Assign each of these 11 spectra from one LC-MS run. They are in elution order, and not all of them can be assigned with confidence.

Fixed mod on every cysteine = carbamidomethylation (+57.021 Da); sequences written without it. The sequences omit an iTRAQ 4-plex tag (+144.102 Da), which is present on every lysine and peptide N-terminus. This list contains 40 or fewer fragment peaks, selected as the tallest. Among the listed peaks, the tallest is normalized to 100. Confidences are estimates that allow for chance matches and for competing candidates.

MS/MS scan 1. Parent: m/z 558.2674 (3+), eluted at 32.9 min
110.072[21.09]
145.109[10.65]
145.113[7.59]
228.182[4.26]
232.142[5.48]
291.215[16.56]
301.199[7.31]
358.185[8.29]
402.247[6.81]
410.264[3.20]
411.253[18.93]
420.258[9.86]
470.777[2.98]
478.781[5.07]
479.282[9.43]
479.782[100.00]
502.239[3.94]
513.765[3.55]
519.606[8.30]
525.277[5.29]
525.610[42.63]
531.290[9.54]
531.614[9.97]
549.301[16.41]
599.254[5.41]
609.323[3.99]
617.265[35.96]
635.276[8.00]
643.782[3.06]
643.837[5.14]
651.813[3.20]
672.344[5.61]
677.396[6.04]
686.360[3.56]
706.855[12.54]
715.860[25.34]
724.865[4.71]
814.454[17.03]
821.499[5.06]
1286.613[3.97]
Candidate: SGS[Phospho]GSDHKEEK, strong, 95%
Modifications: phosphorylation on S3
Calculated mass: 1671.7831 Da
Precursor mass error: -1.6 ppm
Backbone bonds with an ion: 7 of 10
Order not shown by the fragments: G2-S3, G4-D6
Fragment ions:
110.072[21.09] <imm H>
145.109[10.65] <whole tag>
145.113[7.59] <?>
228.182[4.26] <?>
232.142[5.48] <b1>
291.215[16.56] <y1>
301.199[7.31] <?>
358.185[8.29] <b3-H3PO4>
402.247[6.81] <y2-H2O>
410.264[3.20] <internal HK>
411.253[18.93] <y4(2+)>
420.258[9.86] <y2>
470.777[2.98] <y5-H2O(2+)>
478.781[5.07] <?>
479.282[9.43] <?>
479.782[100.00] <y5(2+)>
502.239[3.94] <b5-H3PO4>
513.765[3.55] <b8-H3PO4(2+)>
519.606[8.30] <?>
525.277[5.29] <?>
525.610[42.63] <prec-H3PO4(3+)>
531.290[9.54] <y3-H2O>
531.614[9.97] <?>
549.301[16.41] <y3>
599.254[5.41] <?>
609.323[3.99] <y8(2+)>
617.265[35.96] <b6-H3PO4>
635.276[8.00] <?>
643.782[3.06] <?>
643.837[5.14] <y9-H3PO4(2+)>
651.813[3.20] <?>
672.344[5.61] <y10-H3PO4(2+)>
677.396[6.04] <?>
686.360[3.56] <?>
706.855[12.54] <?>
715.860[25.34] <?>
724.865[4.71] <?>
814.454[17.03] <?>
821.499[5.06] <y4>
1286.613[3.97] <?>

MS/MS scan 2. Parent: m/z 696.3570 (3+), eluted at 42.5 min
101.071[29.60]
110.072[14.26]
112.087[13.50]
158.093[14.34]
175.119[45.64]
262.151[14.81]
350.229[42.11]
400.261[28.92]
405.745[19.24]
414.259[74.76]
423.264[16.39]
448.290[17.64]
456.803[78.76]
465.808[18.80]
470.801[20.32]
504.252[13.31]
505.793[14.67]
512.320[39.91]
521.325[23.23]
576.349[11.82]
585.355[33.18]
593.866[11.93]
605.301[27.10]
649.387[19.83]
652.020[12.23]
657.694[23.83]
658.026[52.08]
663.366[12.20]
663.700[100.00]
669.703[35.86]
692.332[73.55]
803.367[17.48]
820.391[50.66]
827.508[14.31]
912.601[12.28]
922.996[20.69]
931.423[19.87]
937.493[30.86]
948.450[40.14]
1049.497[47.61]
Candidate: RKGS[Phospho]QITQQSTNQSR, very strong, 99%
Modifications: phosphorylation on S4
Calculated mass: 2086.0524 Da
Precursor mass error: -1.6 ppm
Backbone bonds with an ion: 8 of 14
Order not shown by the fragments: R1-I6, N12-Q13
Fragment ions:
101.071[29.60] <imm Q>
110.072[14.26] <?>
112.087[13.50] <imm R-NH3>
158.093[14.34] <y1-NH3>
175.119[45.64] <y1>
262.151[14.81] <y2>
350.229[42.11] <b4-H3PO4(2+)>
400.261[28.92] <?>
405.745[19.24] <?>
414.259[74.76] <b5-H3PO4(2+)>
423.264[16.39] <?>
448.290[17.64] <?>
456.803[78.76] <?>
465.808[18.80] <?>
470.801[20.32] <b6-H3PO4(2+)>
504.252[13.31] <y4>
505.793[14.67] <?>
512.320[39.91] <?>
521.325[23.23] <b7-H3PO4(2+)>
576.349[11.82] <?>
585.355[33.18] <b8-H3PO4(2+)>
593.866[11.93] <?>
605.301[27.10] <y5>
649.387[19.83] <b9-H3PO4(2+)>
652.020[12.23] <?>
657.694[23.83] <?>
658.026[52.08] <?>
663.366[12.20] <?>
663.700[100.00] <prec-H3PO4(3+)>
669.703[35.86] <?>
692.332[73.55] <y6>
803.367[17.48] <y7-NH3>
820.391[50.66] <y7>
827.508[14.31] <b5-H3PO4>
912.601[12.28] <?>
922.996[20.69] <?>
931.423[19.87] <y8-NH3>
937.493[30.86] <?>
948.450[40.14] <y8>
1049.497[47.61] <y9>

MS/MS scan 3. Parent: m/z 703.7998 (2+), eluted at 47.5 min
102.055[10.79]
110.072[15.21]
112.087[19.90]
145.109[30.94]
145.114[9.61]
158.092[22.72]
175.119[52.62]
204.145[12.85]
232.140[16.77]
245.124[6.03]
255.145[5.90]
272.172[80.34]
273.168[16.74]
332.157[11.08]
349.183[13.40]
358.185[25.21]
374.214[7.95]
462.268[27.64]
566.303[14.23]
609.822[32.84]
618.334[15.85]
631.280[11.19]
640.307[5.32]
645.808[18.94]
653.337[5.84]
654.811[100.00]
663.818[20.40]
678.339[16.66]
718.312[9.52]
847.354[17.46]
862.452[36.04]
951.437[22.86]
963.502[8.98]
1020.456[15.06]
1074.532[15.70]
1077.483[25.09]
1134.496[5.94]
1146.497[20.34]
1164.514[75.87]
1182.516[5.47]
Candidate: SGS[Phospho]GSESELSSR, very strong, 98%
Modifications: phosphorylation on S3
Calculated mass: 1405.5844 Da
Precursor mass error: +0.4 ppm
Backbone bonds with an ion: 6 of 11
Order not shown by the fragments: G2-S3, G4-E6, S7-E8
Fragment ions:
102.055[10.79] <imm E>
110.072[15.21] <?>
112.087[19.90] <imm R-NH3>
145.109[30.94] <whole tag>
145.114[9.61] <?>
158.092[22.72] <y1-NH3>
175.119[52.62] <y1>
204.145[12.85] <a1>
232.140[16.77] <b1>
245.124[6.03] <y2-NH3>
255.145[5.90] <?>
272.172[80.34] <?>
273.168[16.74] <?>
332.157[11.08] <y3-NH3>
349.183[13.40] <y3>
358.185[25.21] <b3-H3PO4>
374.214[7.95] <?>
462.268[27.64] <y4>
566.303[14.23] <?>
609.822[32.84] <?>
618.334[15.85] <?>
631.280[11.19] <b6-H3PO4>
640.307[5.32] <?>
645.808[18.94] <?>
653.337[5.84] <?>
654.811[100.00] <prec-H3PO4(2+)>
663.818[20.40] <?>
678.339[16.66] <y6>
718.312[9.52] <b7-H3PO4>
847.354[17.46] <b8-H3PO4>
862.452[36.04] <?>
951.437[22.86] <y9>
963.502[8.98] <?>
1020.456[15.06] <y10-H3PO4>
1074.532[15.70] <?>
1077.483[25.09] <y11-H3PO4>
1134.496[5.94] <b11-H3PO4>
1146.497[20.34] <?>
1164.514[75.87] <?>
1182.516[5.47] <?>

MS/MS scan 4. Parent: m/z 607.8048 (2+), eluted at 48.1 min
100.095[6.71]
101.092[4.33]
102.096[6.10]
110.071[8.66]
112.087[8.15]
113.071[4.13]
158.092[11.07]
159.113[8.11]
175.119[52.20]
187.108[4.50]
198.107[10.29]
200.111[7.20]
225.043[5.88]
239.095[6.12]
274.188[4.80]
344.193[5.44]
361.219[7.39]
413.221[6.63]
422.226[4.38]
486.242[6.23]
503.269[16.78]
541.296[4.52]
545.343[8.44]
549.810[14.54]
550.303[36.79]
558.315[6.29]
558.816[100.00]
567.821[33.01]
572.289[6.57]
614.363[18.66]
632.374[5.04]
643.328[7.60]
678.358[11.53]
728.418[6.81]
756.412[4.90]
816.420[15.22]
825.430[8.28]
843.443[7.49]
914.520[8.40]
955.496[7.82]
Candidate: RSDS[Phospho]AISVR, very strong, 99%
Modifications: phosphorylation on S4
Calculated mass: 1213.5938 Da
Precursor mass error: +1.0 ppm
Backbone bonds with an ion: 5 of 8
Order not shown by the fragments: R1-D3, A5-I6
Fragment ions:
100.095[6.71] <?>
101.092[4.33] <?>
102.096[6.10] <?>
110.071[8.66] <?>
112.087[8.15] <imm R-NH3>
113.071[4.13] <?>
158.092[11.07] <y1-NH3>
159.113[8.11] <internal SV-CO>
175.119[52.20] <y1>
187.108[4.50] <internal SV>
198.107[10.29] <?>
200.111[7.20] <?>
225.043[5.88] <?>
239.095[6.12] <?>
274.188[4.80] <y2>
344.193[5.44] <y3-NH3>
361.219[7.39] <y3>
413.221[6.63] <?>
422.226[4.38] <b7-H3PO4(2+)>
486.242[6.23] <b3-NH3>
503.269[16.78] <b3>
541.296[4.52] <?>
545.343[8.44] <y5>
549.810[14.54] <?>
550.303[36.79] <?>
558.315[6.29] <?>
558.816[100.00] <prec-H3PO4(2+)>
567.821[33.01] <?>
572.289[6.57] <b4-H3PO4>
614.363[18.66] <y6-H3PO4>
632.374[5.04] <?>
643.328[7.60] <b5-H3PO4>
678.358[11.53] <?>
728.418[6.81] <?>
756.412[4.90] <b6-H3PO4>
816.420[15.22] <y8-H3PO4>
825.430[8.28] <?>
843.443[7.49] <b7-H3PO4>
914.520[8.40] <?>
955.496[7.82] <?>

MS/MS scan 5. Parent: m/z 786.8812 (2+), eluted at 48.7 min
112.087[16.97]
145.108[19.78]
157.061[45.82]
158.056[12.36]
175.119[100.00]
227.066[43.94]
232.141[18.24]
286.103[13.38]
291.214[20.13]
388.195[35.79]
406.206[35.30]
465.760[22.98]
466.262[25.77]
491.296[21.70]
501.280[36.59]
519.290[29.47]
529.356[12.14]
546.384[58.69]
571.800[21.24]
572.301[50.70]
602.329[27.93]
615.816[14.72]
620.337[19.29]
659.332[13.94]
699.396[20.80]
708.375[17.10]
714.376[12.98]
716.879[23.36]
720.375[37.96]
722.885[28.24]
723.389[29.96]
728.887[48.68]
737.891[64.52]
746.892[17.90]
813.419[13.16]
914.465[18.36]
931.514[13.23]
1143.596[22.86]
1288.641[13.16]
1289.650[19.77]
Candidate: SSSLTSS[Phospho]PEAARR, moderate, 65%; else SSSLTS[Phospho]SPEAARR, very weak, 30%
These differ only in where the modification sits.
Fragment ions (best match):
112.087[16.97] <imm R-NH3>
145.108[19.78] <whole tag>
157.061[45.82] <?>
158.056[12.36] <?>
175.119[100.00] <y1>
227.066[43.94] <?>
232.141[18.24] <b1>
286.103[13.38] <?>
291.214[20.13] <?>
388.195[35.79] <b3-H2O>
406.206[35.30] <b3>
465.760[22.98] <?>
466.262[25.77] <?>
491.296[21.70] <a4>
501.280[36.59] <b4-H2O>
519.290[29.47] <b4>
529.356[12.14] <?>
546.384[58.69] <?>
571.800[21.24] <?>
572.301[50.70] <?>
602.329[27.93] <?>
615.816[14.72] <?>
620.337[19.29] <b5>
659.332[13.94] <?>
699.396[20.80] <y6>
708.375[17.10] <?>
714.376[12.98] <?>
716.879[23.36] <?>
720.375[37.96] <?>
722.885[28.24] <?>
723.389[29.96] <?>
728.887[48.68] <?>
737.891[64.52] <prec-H3PO4(2+)>
746.892[17.90] <?>
813.419[13.16] <?>
914.465[18.36] <?>
931.514[13.23] <?>
1143.596[22.86] <?>
1288.641[13.16] <?>
1289.650[19.77] <?>

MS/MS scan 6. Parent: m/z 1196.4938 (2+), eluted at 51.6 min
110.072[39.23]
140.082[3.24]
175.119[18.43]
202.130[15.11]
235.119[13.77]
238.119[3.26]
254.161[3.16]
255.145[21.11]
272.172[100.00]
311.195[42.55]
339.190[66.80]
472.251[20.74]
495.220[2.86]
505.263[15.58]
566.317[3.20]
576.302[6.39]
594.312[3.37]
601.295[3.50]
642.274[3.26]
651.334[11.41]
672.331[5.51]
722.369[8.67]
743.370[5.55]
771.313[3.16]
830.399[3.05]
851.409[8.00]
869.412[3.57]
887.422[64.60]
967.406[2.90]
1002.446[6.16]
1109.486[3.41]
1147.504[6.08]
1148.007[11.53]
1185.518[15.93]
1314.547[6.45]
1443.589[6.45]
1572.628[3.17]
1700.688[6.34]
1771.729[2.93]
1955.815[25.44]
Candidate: GHPSAGAEEEGGS[Phospho]DGSAAEAEPR, very strong, 99%
Modifications: phosphorylation on S13
Calculated mass: 2390.9734 Da
Precursor mass error: -0.1 ppm
Backbone bonds with an ion: 15 of 22
Order not shown by the fragments: P3-A5, E9-S13, A20-E21
Fragment ions:
110.072[39.23] <imm H>
140.082[3.24] <?>
175.119[18.43] <y1>
202.130[15.11] <b1>
235.119[13.77] <internal HP>
238.119[3.26] <?>
254.161[3.16] <y2-H2O>
255.145[21.11] <y2-NH3>
272.172[100.00] <y2>
311.195[42.55] <a2>
339.190[66.80] <b2>
472.251[20.74] <y4>
495.220[2.86] <?>
505.263[15.58] <b4-H2O>
566.317[3.20] <a5>
576.302[6.39] <b5-H2O>
594.312[3.37] <b5>
601.295[3.50] <y5>
642.274[3.26] <?>
651.334[11.41] <b6>
672.331[5.51] <y6>
722.369[8.67] <b7>
743.370[5.55] <y7>
771.313[3.16] <?>
830.399[3.05] <y8>
851.409[8.00] <b8>
869.412[3.57] <y9-H2O>
887.422[64.60] <y9>
967.406[2.90] <?>
1002.446[6.16] <y10>
1109.486[3.41] <?>
1147.504[6.08] <prec-H3PO4(2+)>
1148.007[11.53] <prec-H3PO4(2+) iso1>
1185.518[15.93] <y13-H3PO4>
1314.547[6.45] <y14-H3PO4>
1443.589[6.45] <y15-H3PO4>
1572.628[3.17] <y16-H3PO4>
1700.688[6.34] <y18-H3PO4>
1771.729[2.93] <y19-H3PO4>
1955.815[25.44] <y21-H3PO4>

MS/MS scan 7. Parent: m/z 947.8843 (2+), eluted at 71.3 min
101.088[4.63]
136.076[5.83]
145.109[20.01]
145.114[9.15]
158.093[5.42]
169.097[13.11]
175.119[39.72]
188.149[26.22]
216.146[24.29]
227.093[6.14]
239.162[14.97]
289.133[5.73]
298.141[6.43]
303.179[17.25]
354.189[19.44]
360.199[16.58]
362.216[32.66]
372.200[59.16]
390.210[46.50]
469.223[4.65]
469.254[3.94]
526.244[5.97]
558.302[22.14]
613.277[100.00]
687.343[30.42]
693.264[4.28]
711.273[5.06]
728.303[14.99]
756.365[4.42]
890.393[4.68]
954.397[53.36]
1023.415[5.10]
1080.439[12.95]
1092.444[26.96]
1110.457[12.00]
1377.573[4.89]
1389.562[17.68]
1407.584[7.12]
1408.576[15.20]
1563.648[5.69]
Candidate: ASSPAESS[Phospho]PEDSGYMR, strong, 90%; else ASSPAES[Phospho]SPEDSGYMR, very weak, 5%
These differ only in where the modification sits.
Modifications: phosphorylation on S8
Calculated mass: 1893.7574 Da
Precursor mass error: -1.8 ppm
Backbone bonds with an ion: 11 of 15
Order not shown by the fragments: P4-A5, S7-S8, P9-E10, Y14-M15
Fragment ions (best match):
101.088[4.63] <?>
136.076[5.83] <imm Y>
145.109[20.01] <whole tag>
145.114[9.15] <?>
158.093[5.42] <y1-NH3>
169.097[13.11] <internal PA>
175.119[39.72] <y1>
188.149[26.22] <a1>
216.146[24.29] <b1>
227.093[6.14] <?>
239.162[14.97] <?>
289.133[5.73] <y2-NH3>
298.141[6.43] <internal PAE>
303.179[17.25] <b2>
354.189[19.44] <?>
360.199[16.58] <?>
362.216[32.66] <a3>
372.200[59.16] <b3-H2O>
390.210[46.50] <b3>
469.223[4.65] <y3>
469.254[3.94] <b4-H2O>
526.244[5.97] <y4>
558.302[22.14] <b5>
613.277[100.00] <y5>
687.343[30.42] <b6>
693.264[4.28] <?>
711.273[5.06] <y6-NH3>
728.303[14.99] <y6>
756.365[4.42] <b7-H2O>
890.393[4.68] <?>
954.397[53.36] <y8>
1023.415[5.10] <y9-H3PO4>
1080.439[12.95] <?>
1092.444[26.96] <?>
1110.457[12.00] <y10-H3PO4>
1377.573[4.89] <?>
1389.562[17.68] <?>
1407.584[7.12] <y13-H3PO4>
1408.576[15.20] <?>
1563.648[5.69] <?>

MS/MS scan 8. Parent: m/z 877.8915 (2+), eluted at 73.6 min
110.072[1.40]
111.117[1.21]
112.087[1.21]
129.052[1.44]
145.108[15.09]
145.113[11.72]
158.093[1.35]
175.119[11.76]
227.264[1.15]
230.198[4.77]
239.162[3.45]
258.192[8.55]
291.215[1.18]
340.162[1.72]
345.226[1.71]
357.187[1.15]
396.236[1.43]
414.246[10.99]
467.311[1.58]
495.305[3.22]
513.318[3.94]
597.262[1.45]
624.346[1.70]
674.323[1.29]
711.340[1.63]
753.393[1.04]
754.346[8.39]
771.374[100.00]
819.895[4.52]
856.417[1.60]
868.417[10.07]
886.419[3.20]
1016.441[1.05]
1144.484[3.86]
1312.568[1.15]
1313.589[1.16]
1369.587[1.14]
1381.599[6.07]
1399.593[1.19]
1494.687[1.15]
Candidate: LSS[Phospho]VEEDPGANQER, very strong, 98%
Modifications: phosphorylation on S3
Calculated mass: 1753.7642 Da
Precursor mass error: +2.4 ppm
Backbone bonds with an ion: 6 of 13
Order not shown by the fragments: S3-V4, E5-D7, G9-E13
Fragment ions:
110.072[1.40] <?>
111.117[1.21] <?>
112.087[1.21] <imm R-NH3>
129.052[1.44] <?>
145.108[15.09] <whole tag>
145.113[11.72] <?>
158.093[1.35] <y1-NH3>
175.119[11.76] <y1>
227.264[1.15] <?>
230.198[4.77] <a1>
239.162[3.45] <?>
258.192[8.55] <b1>
291.215[1.18] <?>
340.162[1.72] <internal PGAN>
345.226[1.71] <b2>
357.187[1.15] <?>
396.236[1.43] <?>
414.246[10.99] <b3-H3PO4>
467.311[1.58] <?>
495.305[3.22] <?>
513.318[3.94] <b4-H3PO4>
597.262[1.45] <internal PGANQE>
624.346[1.70] <?>
674.323[1.29] <y6>
711.340[1.63] <?>
753.393[1.04] <?>
754.346[8.39] <y7-NH3>
771.374[100.00] <y7>
819.895[4.52] <?>
856.417[1.60] <?>
868.417[10.07] <?>
886.419[3.20] <?>
1016.441[1.05] <?>
1144.484[3.86] <y10>
1312.568[1.15] <y12-H3PO4>
1313.589[1.16] <?>
1369.587[1.14] <?>
1381.599[6.07] <?>
1399.593[1.19] <y13-H3PO4>
1494.687[1.15] <?>

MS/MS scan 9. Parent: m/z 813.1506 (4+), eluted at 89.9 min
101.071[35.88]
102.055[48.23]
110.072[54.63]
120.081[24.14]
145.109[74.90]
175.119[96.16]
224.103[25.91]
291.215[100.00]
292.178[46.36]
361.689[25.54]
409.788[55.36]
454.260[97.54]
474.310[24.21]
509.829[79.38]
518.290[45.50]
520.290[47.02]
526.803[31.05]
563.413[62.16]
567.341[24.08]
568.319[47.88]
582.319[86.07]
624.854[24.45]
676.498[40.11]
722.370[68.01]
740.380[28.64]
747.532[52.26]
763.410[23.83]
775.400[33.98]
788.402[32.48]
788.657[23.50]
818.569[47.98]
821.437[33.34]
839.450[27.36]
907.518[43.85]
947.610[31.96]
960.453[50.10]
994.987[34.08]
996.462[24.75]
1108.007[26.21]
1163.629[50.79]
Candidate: FIDKDQQPSGS[Phospho]EGEDDDAEAALKK, weak, 50%; else FIDKDQQPS[Phospho]GSEGEDDDAEAALKK, weak, 45%
These differ only in where the modification sits.
Fragment ions (best match):
101.071[35.88] <imm Q>
102.055[48.23] <imm E>
110.072[54.63] <?>
120.081[24.14] <imm F>
145.109[74.90] <whole tag>
175.119[96.16] <?>
224.103[25.91] <?>
291.215[100.00] <y1>
292.178[46.36] <b1>
361.689[25.54] <?>
409.788[55.36] <y5(2+)>
454.260[97.54] <b5(2+)>
474.310[24.21] <y6(2+)>
509.829[79.38] <y7(2+)>
518.290[45.50] <b6(2+)>
520.290[47.02] <b3>
526.803[31.05] <?>
563.413[62.16] <y2>
567.341[24.08] <y8(2+)>
568.319[47.88] <?>
582.319[86.07] <b7(2+)>
624.854[24.45] <y9(2+)>
676.498[40.11] <y3>
722.370[68.01] <?>
740.380[28.64] <?>
747.532[52.26] <y4>
763.410[23.83] <?>
775.400[33.98] <y12(2+)>
788.402[32.48] <?>
788.657[23.50] <prec-H3PO4(4+)>
818.569[47.98] <y5>
821.437[33.34] <?>
839.450[27.36] <?>
907.518[43.85] <b5>
947.610[31.96] <y6>
960.453[50.10] <?>
994.987[34.08] <y17-H3PO4(2+)>
996.462[24.75] <?>
1108.007[26.21] <y18(2+)>
1163.629[50.79] <b7>

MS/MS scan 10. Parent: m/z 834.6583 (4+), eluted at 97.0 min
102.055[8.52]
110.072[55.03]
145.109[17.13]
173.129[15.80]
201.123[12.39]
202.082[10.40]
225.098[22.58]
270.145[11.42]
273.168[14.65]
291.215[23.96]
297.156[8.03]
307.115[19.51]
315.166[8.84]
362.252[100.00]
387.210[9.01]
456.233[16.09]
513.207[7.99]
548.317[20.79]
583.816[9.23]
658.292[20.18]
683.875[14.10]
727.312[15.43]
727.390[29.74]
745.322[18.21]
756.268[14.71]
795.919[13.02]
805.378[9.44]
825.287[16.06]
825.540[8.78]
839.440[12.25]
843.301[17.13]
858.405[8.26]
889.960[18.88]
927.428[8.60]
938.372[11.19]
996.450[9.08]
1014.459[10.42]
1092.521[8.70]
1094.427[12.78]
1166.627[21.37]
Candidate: QNS[Phospho]SDSISSLNSITSHSSIGSSKDADAK, strong, 90%; else QNSS[Phospho]DSISSLNSITSHSSIGSSKDADAK, very weak, 5%
These differ only in where the modification sits.
Modifications: phosphorylation on S3
Calculated mass: 3334.5891 Da
Precursor mass error: +4.5 ppm
Backbone bonds with an ion: 13 of 27
Order not shown by the fragments: S3-D5, I7-I13, S18-I19, G20-D24, A25-D26
Fragment ions (best match):
102.055[8.52] <?>
110.072[55.03] <imm H>
145.109[17.13] <whole tag>
173.129[15.80] <internal SI-CO>
201.123[12.39] <internal SI>
202.082[10.40] <internal NS>
225.098[22.58] <internal SH>
270.145[11.42] <?>
273.168[14.65] <b1>
291.215[23.96] <y1>
297.156[8.03] <internal SLN-H2O>
307.115[19.51] <?>
315.166[8.84] <internal SLN>
362.252[100.00] <y2>
387.210[9.01] <b2>
456.233[16.09] <b3-H3PO4>
513.207[7.99] <?>
548.317[20.79] <y4>
583.816[9.23] <y9(2+)>
658.292[20.18] <b5-H3PO4>
683.875[14.10] <y11(2+)>
727.312[15.43] <?>
727.390[29.74] <y12(2+)>
745.322[18.21] <b6-H3PO4>
756.268[14.71] <b5>
795.919[13.02] <y13(2+)>
805.378[9.44] <?>
825.287[16.06] <b6-H2O>
825.540[8.78] <?>
839.440[12.25] <y14(2+)>
843.301[17.13] <b6>
858.405[8.26] <b7-H3PO4>
889.960[18.88] <y15(2+)>
927.428[8.60] <?>
938.372[11.19] <b7-H2O>
996.450[9.08] <?>
1014.459[10.42] <?>
1092.521[8.70] <?>
1094.427[12.78] <?>
1166.627[21.37] <y9>

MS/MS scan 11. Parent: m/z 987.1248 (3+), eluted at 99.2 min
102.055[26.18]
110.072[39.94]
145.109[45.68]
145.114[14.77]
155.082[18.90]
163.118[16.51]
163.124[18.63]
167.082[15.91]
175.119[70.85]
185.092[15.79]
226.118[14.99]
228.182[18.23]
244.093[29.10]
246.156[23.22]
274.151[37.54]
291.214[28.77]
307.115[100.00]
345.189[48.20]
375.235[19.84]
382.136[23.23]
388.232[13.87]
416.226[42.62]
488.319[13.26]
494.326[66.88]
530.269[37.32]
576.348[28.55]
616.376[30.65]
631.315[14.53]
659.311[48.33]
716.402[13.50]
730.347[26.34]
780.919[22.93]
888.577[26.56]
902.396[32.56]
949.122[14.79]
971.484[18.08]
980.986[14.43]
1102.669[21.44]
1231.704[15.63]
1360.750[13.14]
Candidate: EAANEAGDS[Phospho]SQDEAEEDVKQITVR, weak, 50%; else EAANEAGDSS[Phospho]QDEAEEDVKQITVR, weak, 50%
These differ only in where the modification sits.
Fragment ions (best match):
102.055[26.18] <imm E>
110.072[39.94] <?>
145.109[45.68] <whole tag>
145.114[14.77] <?>
155.082[18.90] <?>
163.118[16.51] <?>
163.124[18.63] <?>
167.082[15.91] <?>
175.119[70.85] <y1>
185.092[15.79] <?>
226.118[14.99] <?>
228.182[18.23] <?>
244.093[29.10] <internal NE>
246.156[23.22] <a1>
274.151[37.54] <b1>
291.214[28.77] <?>
307.115[100.00] <?>
345.189[48.20] <b2>
375.235[19.84] <y3>
382.136[23.23] <?>
388.232[13.87] <a3>
416.226[42.62] <b3>
488.319[13.26] <y4>
494.326[66.88] <y7(2+)>
530.269[37.32] <b4>
576.348[28.55] <?>
616.376[30.65] <y5>
631.315[14.53] <a5>
659.311[48.33] <b5>
716.402[13.50] <y11(2+)>
730.347[26.34] <b6>
780.919[22.93] <y12(2+)>
888.577[26.56] <y6>
902.396[32.56] <b8>
949.122[14.79] <?>
971.484[18.08] <?>
980.986[14.43] <?>
1102.669[21.44] <y8>
1231.704[15.63] <y9>
1360.750[13.14] <y10>

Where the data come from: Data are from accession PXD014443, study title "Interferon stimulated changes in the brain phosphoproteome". The sample originates from Mus musculus. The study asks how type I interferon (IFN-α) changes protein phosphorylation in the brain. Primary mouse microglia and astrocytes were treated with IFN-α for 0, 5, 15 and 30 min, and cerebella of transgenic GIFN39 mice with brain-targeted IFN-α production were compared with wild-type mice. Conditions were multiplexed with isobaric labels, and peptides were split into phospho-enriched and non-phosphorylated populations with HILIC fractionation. Proteolysis: trypsin. The instrument was Q Exactive.